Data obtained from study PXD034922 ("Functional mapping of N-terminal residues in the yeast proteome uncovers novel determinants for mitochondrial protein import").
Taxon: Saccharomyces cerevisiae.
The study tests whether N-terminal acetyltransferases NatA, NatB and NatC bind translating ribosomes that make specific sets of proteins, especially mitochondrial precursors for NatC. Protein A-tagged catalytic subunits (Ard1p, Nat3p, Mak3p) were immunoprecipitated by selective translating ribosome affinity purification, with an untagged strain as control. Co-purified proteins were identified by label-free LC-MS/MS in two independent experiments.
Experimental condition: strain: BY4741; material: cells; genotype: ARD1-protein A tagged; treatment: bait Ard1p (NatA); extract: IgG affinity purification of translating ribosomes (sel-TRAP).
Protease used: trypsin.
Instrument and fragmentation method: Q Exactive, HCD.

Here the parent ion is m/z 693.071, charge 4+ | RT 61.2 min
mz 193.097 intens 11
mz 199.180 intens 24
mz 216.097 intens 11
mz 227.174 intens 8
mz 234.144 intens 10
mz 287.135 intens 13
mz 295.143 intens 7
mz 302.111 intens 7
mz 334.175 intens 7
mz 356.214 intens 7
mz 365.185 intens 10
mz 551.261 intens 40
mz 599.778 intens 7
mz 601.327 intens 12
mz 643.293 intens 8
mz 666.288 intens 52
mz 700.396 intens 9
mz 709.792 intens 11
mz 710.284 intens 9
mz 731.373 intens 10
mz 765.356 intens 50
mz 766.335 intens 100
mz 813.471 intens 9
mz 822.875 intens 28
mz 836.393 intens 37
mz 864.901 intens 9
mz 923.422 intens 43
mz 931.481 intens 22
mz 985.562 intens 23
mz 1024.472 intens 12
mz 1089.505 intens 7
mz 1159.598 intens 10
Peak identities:
  234.144 y2
  365.185 y3
  551.261 y4
  666.288 y5
  765.356 y6
  836.393 y7
  923.422 y8
  1024.472 y9
  334.175 b3
  599.778 b10^2+
  643.293 b11^2+
  766.335 b13^2+
  822.875 b14^2+
  302.111 internal DW
Best candidate: IGYFTQHHVDSMDLTTSAVDWMSK 99%
Theoretical neutral mass: 2768.2574 Da
Share of listed intensity explained: 66%
Protein: Protein GCN20 (GCN20, P43535)
Location: 597-620
Precursor neutral mass: 2768.255 Da
Residues the ladder does not order: I1-Y3, F4-D10, M12-D13, S23-K24